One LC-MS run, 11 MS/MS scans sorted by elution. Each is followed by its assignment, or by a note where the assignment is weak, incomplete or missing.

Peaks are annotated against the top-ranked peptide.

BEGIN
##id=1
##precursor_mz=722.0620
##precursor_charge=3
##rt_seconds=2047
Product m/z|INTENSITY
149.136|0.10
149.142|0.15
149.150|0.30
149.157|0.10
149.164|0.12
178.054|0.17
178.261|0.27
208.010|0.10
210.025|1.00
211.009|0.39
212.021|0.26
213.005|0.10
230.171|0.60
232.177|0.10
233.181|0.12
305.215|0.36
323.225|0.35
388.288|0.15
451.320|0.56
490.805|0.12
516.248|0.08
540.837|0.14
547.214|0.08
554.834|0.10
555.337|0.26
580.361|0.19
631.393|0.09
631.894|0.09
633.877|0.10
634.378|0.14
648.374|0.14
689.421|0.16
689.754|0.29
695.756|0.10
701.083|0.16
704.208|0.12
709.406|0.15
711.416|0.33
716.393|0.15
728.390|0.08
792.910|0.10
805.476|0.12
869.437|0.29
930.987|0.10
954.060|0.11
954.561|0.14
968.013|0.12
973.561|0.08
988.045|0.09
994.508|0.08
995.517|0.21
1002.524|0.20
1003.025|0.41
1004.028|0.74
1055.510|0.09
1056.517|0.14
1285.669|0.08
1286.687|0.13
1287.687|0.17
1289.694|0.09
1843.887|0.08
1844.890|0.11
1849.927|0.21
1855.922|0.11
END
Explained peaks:
305.215 cleaved tag
451.320 y1
490.805 b3^2
554.834 b4^2
555.337 b4^2+i
580.361 y2
709.406 y3
869.437 y4
1055.510 y5
1056.517 y5+i
Shortlist:
1. (tmtpro)-K(tmtpro)ENQWC(cam)EEK(tmtpro) at M+1, probability 75%
2. (tmtpro)-K(tmtpro)ENQ(deam)WC(cam)EEK(tmtpro), probability 10%
The extra dalton could be deamidation or an isotope peak.

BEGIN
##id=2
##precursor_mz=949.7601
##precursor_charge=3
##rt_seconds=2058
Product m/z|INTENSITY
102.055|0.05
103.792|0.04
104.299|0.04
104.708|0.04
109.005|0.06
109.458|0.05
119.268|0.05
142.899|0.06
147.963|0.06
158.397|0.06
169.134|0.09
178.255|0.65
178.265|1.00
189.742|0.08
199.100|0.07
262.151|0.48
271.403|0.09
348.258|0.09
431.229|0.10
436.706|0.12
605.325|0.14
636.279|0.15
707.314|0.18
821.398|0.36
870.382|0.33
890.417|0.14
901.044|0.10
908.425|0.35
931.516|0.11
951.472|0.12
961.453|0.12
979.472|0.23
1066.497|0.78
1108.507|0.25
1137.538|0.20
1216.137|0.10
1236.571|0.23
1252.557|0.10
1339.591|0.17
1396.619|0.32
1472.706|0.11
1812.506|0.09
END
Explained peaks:
102.055 imm. E
262.151 y2
431.229 int(APVY)
605.325 b3
636.279 y5
707.314 y6
821.398 b5
870.382 y7
890.417 b6-H2O
908.425 b6
951.472 a7
961.453 b7-H2O
979.472 b7
1066.497 y9
1108.507 b8
1137.538 y10
1236.571 b9
1252.557 y11
1339.591 y12
1396.619 y13
Shortlist:
1. (tmtpro)-GQN(deam)TDSAEQSQGSDAPVYAMQDSR, probability 75%
2. (tmtpro)-GQ(deam)NTDSAEQSQGSDAPVYAMQDSR, probability 20%
The fragments leave the site open.

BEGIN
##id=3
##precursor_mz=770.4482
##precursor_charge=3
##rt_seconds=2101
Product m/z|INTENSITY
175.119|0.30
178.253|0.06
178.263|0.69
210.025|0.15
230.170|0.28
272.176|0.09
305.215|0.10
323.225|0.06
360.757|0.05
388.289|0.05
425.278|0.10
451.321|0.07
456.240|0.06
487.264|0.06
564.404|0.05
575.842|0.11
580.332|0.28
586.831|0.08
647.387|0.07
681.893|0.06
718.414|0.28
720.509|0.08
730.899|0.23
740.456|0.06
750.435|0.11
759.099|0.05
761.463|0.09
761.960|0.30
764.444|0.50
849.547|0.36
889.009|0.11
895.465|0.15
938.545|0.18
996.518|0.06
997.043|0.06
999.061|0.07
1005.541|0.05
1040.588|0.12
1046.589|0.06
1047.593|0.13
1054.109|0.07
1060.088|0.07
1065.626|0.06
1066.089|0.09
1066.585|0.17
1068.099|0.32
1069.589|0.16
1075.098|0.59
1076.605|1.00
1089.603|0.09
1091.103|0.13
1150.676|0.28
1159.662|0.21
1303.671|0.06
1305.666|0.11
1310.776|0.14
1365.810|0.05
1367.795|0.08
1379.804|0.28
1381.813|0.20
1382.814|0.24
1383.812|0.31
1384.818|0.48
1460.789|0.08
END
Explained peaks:
175.119 y1
305.215 cleaved tag
360.757 y3^2
425.278 y4^2
575.842 y7^2
580.332 b5^2
720.509 y3
730.899 b8^2
764.444 precursor-H2O^3
849.547 y4
889.009 y10^2
938.545 y11^2
1150.676 y7
1159.662 b5
1460.789 b8
Shortlist:
1. (tmtpro)-EVGK(tmtpro)DVSDEK(tmtpro)LR plus a sodium ion in place of a proton (+21.982 Da), site not determined, probability 90%

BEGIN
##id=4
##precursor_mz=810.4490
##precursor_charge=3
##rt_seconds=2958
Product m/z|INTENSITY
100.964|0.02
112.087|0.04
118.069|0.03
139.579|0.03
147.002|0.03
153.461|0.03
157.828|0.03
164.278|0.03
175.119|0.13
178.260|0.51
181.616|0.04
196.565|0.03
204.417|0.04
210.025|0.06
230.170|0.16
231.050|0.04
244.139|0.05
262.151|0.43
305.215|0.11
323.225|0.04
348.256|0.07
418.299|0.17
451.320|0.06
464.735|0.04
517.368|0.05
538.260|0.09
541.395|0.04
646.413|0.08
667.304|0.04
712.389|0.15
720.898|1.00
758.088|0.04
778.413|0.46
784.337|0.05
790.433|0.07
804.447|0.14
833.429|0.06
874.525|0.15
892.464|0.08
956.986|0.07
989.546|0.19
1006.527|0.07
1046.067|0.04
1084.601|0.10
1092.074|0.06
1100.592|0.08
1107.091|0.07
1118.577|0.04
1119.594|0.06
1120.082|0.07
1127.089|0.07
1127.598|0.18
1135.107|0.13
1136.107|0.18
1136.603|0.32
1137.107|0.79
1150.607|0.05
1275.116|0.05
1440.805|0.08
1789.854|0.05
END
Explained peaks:
112.087 imm. R-NH3
175.119 y1
244.139 y2-H2O
262.151 y2
305.215 cleaved tag
418.299 b1
517.368 b2
538.260 y4
646.413 b3
667.304 y5
712.389 y9-NH3^2
720.898 y9^2
778.413 y10^2
804.447 precursor-H2O^3
874.525 b5
892.464 y12^2
956.986 y13^2
989.546 b6
1006.527 y14^2
1084.601 b13^2
1119.594 b14-NH3^2
1440.805 y9
Shortlist:
1. (tmtpro)-LVEIDN(deam)GK(tmtpro)QREFESR, probability 99%
Molecular formula: C93[13C]14H175N25[15N]4O34 | Theoretical neutral mass: 2428.3207 Da | Bond coverage: 9 of 14 | Order not shown by the fragments: I4-D5, G7-R10, F12-E13

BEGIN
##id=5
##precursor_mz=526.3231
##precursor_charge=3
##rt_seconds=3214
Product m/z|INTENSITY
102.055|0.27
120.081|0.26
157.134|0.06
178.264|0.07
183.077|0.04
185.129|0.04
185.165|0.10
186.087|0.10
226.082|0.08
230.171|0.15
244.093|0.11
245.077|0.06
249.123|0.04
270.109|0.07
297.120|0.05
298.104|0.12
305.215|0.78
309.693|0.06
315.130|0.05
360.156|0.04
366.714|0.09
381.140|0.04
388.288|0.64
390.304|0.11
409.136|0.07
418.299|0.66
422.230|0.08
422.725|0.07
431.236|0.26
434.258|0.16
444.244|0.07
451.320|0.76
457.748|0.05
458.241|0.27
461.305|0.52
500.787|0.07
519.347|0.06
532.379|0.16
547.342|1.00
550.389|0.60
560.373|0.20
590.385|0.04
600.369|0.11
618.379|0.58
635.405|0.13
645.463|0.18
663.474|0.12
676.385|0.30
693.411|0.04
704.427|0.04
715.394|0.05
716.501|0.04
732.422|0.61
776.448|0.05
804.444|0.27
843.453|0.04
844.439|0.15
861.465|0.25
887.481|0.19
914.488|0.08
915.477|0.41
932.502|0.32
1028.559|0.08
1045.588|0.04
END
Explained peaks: no assignments
Shortlist: unknown

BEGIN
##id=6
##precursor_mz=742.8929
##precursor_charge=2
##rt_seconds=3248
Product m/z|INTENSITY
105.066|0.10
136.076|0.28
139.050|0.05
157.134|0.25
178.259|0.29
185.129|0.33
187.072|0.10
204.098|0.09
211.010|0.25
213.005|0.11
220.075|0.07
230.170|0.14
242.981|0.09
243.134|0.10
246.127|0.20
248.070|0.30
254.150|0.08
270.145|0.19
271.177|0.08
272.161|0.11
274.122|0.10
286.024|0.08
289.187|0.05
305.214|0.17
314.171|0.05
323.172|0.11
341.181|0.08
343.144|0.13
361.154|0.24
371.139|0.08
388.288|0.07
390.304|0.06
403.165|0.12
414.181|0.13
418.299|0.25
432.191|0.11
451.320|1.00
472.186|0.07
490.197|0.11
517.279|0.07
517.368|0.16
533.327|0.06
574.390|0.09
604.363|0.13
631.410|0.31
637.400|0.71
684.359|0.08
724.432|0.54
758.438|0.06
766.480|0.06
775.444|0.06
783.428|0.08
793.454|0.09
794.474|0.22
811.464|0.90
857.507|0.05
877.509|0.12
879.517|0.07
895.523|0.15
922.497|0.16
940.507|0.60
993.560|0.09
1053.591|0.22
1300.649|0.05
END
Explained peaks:
157.134 a2
185.129 b2
220.075 int(SC(cam)-CO)
243.134 int(LE)
246.127 int(C(cam)L-CO)
248.070 int(SC(cam))
254.150 b3-H2O
272.161 b3
274.122 int(C(cam)L)
305.214 cleaved tag
343.144 int(LSC(cam)-H2O)
361.154 int(LSC(cam))
403.165 int(C(cam)LE)
414.181 b4-H2O
432.191 b4
451.320 y1
490.197 int(SC(cam)LE)
637.400 y2
724.432 y3
793.454 y4-H2O
811.464 y4
922.497 y5-H2O
940.507 y5
1053.591 y6
1300.649 y8
Shortlist:
1. ALSC(cam)LESSWK(tmtpro), probability 99%
Molecular formula: C59[13C]7H106N14[15N]2O20S | Theoretical neutral mass: 1483.7666 Da | Bond coverage: 8 of 9 | Order not shown by the fragments: A1-L2

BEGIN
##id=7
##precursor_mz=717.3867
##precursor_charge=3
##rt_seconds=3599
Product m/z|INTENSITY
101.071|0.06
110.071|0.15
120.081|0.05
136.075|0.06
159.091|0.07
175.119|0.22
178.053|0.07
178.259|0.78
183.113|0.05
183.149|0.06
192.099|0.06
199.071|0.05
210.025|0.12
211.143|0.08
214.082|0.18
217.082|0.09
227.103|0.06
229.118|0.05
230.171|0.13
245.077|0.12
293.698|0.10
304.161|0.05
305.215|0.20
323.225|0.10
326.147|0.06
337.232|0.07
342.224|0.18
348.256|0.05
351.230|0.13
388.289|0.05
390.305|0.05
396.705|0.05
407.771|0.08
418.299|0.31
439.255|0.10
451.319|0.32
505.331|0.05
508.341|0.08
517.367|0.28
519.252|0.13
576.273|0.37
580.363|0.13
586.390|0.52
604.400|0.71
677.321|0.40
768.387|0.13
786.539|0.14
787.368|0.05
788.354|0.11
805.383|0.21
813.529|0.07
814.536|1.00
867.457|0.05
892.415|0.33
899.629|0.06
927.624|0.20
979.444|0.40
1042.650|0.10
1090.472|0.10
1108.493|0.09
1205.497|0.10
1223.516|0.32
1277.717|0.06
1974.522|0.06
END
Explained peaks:
101.071 imm. Q
175.119 y1
183.149 int(PL-CO)
199.071 int(ES-H2O)
211.143 int(PL)
217.082 int(ES)
229.118 int(ID)
245.077 int(DE)
304.161 y2
305.215 cleaved tag
390.305 a1
418.299 b1
439.255 int(PLID)
517.367 b2
519.252 y5
576.273 y6
586.390 b3-H2O
604.400 b3
677.321 y7
786.539 a5
787.368 y8-H2O
788.354 y8-NH3
805.383 y8
814.536 b5
892.415 y9
899.629 a6
927.624 b6
979.444 y10
1042.650 b7
1090.472 y11-H2O
1108.493 y11
1205.497 y12-H2O
1223.516 y12
Shortlist:
1. (tmtpro)-IVSPLIDESSQTGGTGQ(deam)R, probability 90%
Molecular formula: C84[13C]7H153N23[15N]2O34 | Theoretical neutral mass: 2149.1187 Da | Bond coverage: 14 of 17 | Order not shown by the fragments: P4-L5, G14-G16

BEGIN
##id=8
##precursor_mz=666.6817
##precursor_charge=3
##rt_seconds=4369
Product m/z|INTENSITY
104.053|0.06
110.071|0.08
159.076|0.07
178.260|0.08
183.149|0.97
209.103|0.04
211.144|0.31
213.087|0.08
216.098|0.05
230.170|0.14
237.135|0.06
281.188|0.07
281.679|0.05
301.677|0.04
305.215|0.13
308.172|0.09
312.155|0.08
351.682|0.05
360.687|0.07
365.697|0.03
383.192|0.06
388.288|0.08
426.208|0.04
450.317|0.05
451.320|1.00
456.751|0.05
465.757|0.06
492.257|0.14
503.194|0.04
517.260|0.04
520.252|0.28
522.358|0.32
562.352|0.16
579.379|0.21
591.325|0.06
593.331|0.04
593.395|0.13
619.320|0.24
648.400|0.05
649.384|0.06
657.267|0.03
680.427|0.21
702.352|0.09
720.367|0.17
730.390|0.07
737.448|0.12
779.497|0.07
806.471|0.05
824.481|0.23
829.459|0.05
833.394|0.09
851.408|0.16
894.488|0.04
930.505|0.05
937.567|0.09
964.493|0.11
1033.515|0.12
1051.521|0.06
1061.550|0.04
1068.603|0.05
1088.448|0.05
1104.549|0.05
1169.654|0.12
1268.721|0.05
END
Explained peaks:
104.053 imm. M
159.076 a2
305.215 cleaved tag
451.320 y1
503.194 b6
522.358 y2
593.395 y3
657.267 b8-H2O
680.427 y4
779.497 y5
1088.448 b12-H2O
Shortlist:
1. ADMGGAATIC(cam)SAIVSAAK(tmtpro), probability 90%
Molecular formula: C77[13C]7H145N21[15N]2O28S2 | Theoretical neutral mass: 1997.0246 Da | Bond coverage: 6 of 17 | Order not shown by the fragments: A1-A6, A7-I13

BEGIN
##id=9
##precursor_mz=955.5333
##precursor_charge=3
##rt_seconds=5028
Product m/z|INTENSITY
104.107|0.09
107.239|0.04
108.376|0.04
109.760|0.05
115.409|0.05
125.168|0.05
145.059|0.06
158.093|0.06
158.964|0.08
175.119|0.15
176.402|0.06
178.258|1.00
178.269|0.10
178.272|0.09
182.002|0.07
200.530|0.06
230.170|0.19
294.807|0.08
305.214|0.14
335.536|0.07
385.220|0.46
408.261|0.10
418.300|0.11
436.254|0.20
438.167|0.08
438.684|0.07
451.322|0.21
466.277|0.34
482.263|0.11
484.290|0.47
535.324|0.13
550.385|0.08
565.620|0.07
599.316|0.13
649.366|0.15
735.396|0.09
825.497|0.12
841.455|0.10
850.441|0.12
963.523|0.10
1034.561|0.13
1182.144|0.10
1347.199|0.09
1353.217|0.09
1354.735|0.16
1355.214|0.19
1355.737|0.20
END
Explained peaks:
158.093 y1-NH3
175.119 y1
305.214 cleaved tag
385.220 y3
408.261 a1
436.254 b1
466.277 y4-H2O
484.290 y4
535.324 b2
599.316 y5
649.366 b3
841.455 y7
850.441 b5
963.523 b6
1034.561 b7
1182.144 b16-H2O^2
Shortlist:
1. (tmtpro)-MVNSNLASVEELK(tmtpro)EIDVE(-h2o)VR, probability 80%
2. (tmtpro)-MVNSNLASVEELK(tmtpro)EID(-h2o)VEVR, probability 10%
The fragments leave the site open.

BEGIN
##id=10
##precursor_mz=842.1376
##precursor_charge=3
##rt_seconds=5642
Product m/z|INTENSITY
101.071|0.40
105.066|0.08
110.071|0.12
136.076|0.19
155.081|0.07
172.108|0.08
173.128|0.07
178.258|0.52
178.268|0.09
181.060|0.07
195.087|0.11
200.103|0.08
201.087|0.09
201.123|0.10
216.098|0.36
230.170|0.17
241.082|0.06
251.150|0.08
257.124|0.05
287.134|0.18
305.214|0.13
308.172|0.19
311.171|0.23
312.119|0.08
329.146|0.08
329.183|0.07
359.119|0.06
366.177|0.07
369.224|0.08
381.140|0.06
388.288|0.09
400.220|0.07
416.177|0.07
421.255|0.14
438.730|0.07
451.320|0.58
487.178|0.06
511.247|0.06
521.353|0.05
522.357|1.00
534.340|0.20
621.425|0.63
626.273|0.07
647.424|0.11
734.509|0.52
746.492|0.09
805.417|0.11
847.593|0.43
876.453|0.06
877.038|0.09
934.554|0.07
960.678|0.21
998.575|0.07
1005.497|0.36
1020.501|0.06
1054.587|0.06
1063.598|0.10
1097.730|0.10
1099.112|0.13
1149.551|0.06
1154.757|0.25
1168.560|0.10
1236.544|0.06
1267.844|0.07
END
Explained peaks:
101.071 imm. Q
110.071 imm. H
172.108 int(QA-CO)
173.128 a2
195.087 int(GH)
200.103 int(QA)
201.087 int(AE)
201.123 b2
216.098 int(SQ)
251.150 int(HL)
257.124 int(QQ)
287.134 int(SQA)
305.214 cleaved tag
308.172 int(LGH)
311.171 b3-H2O
329.146 int(QAE)
329.183 b3
359.119 int(DDQ)
400.220 b4
416.177 int(SQAE)
421.255 int(LLGH)
451.320 y1
487.178 int(DDQQ)
511.247 b5-H2O
522.357 y2
621.425 y3
734.509 y4
847.593 y5
960.678 y6
998.575 y15^2
1054.587 y16-NH3^2
1097.730 y7
1154.757 y8
1267.844 y9
Shortlist:
1. ISQAEEDDQQLLGHLLLVAK(tmtpro), probability 99%
Molecular formula: C105[13C]7H187N27[15N]2O36 | Theoretical neutral mass: 2523.3869 Da | Bond coverage: 13 of 19 | Order not shown by the fragments: I1-S2, E6-L11

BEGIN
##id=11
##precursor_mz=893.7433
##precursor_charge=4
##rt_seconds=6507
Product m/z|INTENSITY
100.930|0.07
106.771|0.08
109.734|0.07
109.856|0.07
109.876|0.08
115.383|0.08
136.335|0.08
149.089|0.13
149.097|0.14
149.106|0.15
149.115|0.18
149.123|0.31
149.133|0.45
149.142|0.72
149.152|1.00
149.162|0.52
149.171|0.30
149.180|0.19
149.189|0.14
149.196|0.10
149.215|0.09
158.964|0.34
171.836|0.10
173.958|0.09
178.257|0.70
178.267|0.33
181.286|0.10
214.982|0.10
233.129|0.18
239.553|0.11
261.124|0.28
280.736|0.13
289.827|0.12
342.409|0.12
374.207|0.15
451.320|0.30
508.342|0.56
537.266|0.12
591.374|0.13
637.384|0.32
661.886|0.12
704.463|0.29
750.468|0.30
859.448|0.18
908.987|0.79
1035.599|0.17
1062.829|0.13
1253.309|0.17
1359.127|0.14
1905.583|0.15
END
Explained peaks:
374.207 int(PYI)
451.320 y1
508.342 y2
591.374 b3
637.384 y3
704.463 b4
750.468 y4
859.448 b13^2
908.987 b14^2
1035.599 y7
Shortlist:
1. TGK(tmtpro)IPVTDEEQTNVPYIYAIGDILEGK(tmtpro), probability 90%
Molecular formula: C149[13C]14H261N33[15N]4O51 | Theoretical neutral mass: 3570.9318 Da | Bond coverage: 9 of 26 | Order not shown by the fragments: T1-K3, P5-N13, P15-I20, G21-I23

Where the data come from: Source organism: Mus musculus. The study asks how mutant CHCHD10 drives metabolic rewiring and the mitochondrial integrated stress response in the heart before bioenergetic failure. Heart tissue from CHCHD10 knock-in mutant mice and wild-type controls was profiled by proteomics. Peptides were produced with trypsin as the protease. Acquired on Orbitrap Fusion Lumos with HCD.